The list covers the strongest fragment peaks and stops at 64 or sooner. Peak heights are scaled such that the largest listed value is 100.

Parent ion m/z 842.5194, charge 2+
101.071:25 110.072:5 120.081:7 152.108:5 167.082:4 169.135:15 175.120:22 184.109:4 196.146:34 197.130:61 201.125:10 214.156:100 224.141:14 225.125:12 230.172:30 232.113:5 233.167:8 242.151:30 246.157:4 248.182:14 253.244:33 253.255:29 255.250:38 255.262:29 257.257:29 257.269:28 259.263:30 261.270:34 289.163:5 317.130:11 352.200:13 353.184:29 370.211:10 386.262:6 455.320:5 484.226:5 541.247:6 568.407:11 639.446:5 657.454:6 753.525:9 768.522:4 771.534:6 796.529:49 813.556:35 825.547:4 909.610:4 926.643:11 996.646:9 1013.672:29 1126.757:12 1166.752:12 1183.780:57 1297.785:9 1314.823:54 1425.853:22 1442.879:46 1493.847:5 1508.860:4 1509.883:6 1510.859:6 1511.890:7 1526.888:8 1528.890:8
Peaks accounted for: y1 +R = 175.12; y2 +A = 246.16; y5 +PK(+229.16)L = 813.56; y6 +L = 926.64; y7 +S = 1013.67; y8 +L = 1126.76; y9 +G = 1183.78; y10 +M = 1314.82; y11 +Q = 1442.88; b2 +QI = 242.15; b3 +Q = 370.21; y5-NH3 = 796.53; y6-NH3 = 909.61; y7-NH3 = 996.65; y9-NH3 = 1166.75; y10-NH3 = 1297.79; y11-NH3 = 1425.85; b2-H2O = 224.14; b2-NH3 = 225.13; b3-H2O = 352.20; b3-NH3 = 353.18; b4-NH3 = 484.23; b5-NH3 = 541.25; a1 = 101.07; a2 = 214.16; int(LS) = 201.13; int(QMG) = 317.13; int(PK(+229.16)) = 455.32; int(LPK(+229.16)) = 568.41; int(PK(+229.16)LA) = 639.45; intact tag = 230.17
Interpretation: QIQMGLSLPK(+229.16)LAR
Est. probability: 0.99
Modified residues: a TMT 6/10/11-plex tag on K10
Elemental formula: C72[13C]4H135N20[15N]O19S
Calculated mass: 1683.0068 Da
Error: +10.3 ppm
Cleavages seen: 9 of 12
Taxon: Mytilus galloprovincialis
Stretches of unproven order: Q1-I2, P9-L11

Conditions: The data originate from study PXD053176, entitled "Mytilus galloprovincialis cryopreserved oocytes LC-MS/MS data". Biological source: Mytilus galloprovincialis. Digestion protease: trypsin. Recorded on LTQ Orbitrap Elite.